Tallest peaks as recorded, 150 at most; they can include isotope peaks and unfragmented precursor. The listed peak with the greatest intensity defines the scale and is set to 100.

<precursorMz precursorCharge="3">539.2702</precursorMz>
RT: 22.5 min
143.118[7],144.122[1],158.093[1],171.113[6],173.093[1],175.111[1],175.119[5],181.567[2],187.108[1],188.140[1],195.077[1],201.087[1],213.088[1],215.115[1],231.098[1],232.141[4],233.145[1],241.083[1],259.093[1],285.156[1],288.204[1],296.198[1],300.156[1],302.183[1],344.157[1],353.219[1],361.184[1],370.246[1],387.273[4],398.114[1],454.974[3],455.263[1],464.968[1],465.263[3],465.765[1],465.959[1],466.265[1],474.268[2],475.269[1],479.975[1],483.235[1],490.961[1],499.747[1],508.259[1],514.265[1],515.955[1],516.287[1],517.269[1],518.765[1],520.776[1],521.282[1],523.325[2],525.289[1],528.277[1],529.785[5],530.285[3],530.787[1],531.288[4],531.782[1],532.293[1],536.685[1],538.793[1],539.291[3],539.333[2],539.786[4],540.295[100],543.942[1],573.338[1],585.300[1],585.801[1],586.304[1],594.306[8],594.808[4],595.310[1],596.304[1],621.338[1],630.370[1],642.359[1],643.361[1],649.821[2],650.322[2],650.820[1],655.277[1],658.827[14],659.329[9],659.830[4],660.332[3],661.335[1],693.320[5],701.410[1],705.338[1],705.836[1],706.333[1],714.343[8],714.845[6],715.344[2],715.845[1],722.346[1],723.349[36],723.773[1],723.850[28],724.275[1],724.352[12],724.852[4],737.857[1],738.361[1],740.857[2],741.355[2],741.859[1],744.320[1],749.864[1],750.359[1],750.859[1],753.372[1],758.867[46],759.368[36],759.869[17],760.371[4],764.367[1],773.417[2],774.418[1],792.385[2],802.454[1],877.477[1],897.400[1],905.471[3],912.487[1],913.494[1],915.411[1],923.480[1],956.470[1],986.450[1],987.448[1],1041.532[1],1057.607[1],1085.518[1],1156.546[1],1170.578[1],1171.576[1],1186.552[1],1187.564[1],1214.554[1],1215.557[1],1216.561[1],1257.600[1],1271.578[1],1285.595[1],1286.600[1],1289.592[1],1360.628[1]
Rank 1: VAEEEERLEK(ac)EGR [0.99]
Calculated mass: 1614.7849 Da
Matched intensity: 64%
Bond coverage: 12 of 12
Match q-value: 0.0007
Protein match: Respiratory supercomplex factor 2, mitochondrial (RCF2, P53721)
Order not shown by the fragments: none
Ions assigned: y12^2 at 758.867, y11^2 at 723.349, y12^2 isotope at 759.368, y11^2 isotope at 723.850, y12^2 2nd isotope at 759.869, y10^2 at 658.827, y11^2 2nd isotope at 724.352, y10^2 isotope at 659.329, y11-H2O^2 at 714.343, y9^2 at 594.306, a2 at 143.118, y11-H2O^2 isotope at 714.845, b2 at 171.113, y8^2 at 529.785, y1 at 175.119, y12^2 3rd isotope at 760.371, y2 at 232.141, y4 at 531.288, y10^2 2nd isotope at 659.830, y11^2 3rd isotope at 724.852, y9^2 isotope at 594.808, y7^2 at 465.263, y8^2 isotope at 530.285, y10^2 3rd isotope at 660.332, y10-H2O^2 at 649.821, y11-H2O^2 2nd isotope at 715.344, y6 at 773.417, y10-H2O^2 isotope at 650.322, y7^2 isotope at 465.765, internal AE-CO at 173.093, y9^2 2nd isotope at 595.310, y12-NH3^2 at 750.359, y9-H2O^2 at 585.300, internal AE at 201.087, y1-NH3 at 158.093, y3 at 361.184, y8^2 2nd isotope at 530.787, b3 at 300.156, y11-H2O^2 3rd isotope at 715.845, y12-NH3^2 isotope at 750.859, y4 isotope at 532.293, y12-H2O^2 at 749.864, internal EE-H2O at 241.083, internal EE at 259.093, y6 isotope at 774.418, y7-NH3 at 912.487, y7^2 2nd isotope at 466.265, b8 at 956.470, b9 at 1085.518, y7-NH3 isotope at 913.494, y2-NH3 at 215.115, y8-NH3 at 1041.532, y9-NH3 at 1170.578, a2 isotope at 144.122, y10-H2O^2 2nd isotope at 650.820, internal EE-CO at 231.098, y9-H2O^2 isotope at 585.801, y2 isotope at 233.145, y9-NH3 isotope at 1171.576, y8-H2O^2 at 520.776, internal EERL at 528.277, y4-NH3 at 514.265, y9-H2O^2 2nd isotope at 586.304, y3-NH3 at 344.157

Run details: This sample is of Saccharomyces cerevisiae origin. Bead-beating lysis, reduction/alkylation, LysC digestion (or Sulfo-NHS acetylation plus trypsin for Lys variants), C18 stage-tip desalting; C18 nanoLC 95-min gradient, Orbitrap Eclipse data-dependent HCD MS/MS. Experimental condition: material: cells; medium: medium lacking leucine and uracil. The enzyme used for digestion was trypsin. Acquisition details: instrument Orbitrap Eclipse, fragmentation HCD.